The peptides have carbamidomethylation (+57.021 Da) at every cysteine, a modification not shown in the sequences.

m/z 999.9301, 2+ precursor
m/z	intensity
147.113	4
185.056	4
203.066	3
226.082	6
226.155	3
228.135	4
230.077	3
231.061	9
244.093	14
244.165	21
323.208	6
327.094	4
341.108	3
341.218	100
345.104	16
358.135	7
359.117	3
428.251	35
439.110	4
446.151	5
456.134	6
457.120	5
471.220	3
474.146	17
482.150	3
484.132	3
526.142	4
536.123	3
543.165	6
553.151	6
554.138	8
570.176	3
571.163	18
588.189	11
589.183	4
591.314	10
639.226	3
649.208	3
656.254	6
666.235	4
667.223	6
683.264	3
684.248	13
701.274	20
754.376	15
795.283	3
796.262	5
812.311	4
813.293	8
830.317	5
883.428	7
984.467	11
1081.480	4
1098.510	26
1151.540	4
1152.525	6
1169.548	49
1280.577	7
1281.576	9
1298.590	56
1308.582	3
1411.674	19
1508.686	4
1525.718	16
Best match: no confident match
Neutral mass: 1997.846 Da

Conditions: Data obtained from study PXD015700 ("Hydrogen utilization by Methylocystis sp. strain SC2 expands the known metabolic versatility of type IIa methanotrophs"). The specimen is from Methylocystis hydrogenophila. The sample: strain: SC2; material: cells. Digestion: trypsin. Source instrument: Q Exactive.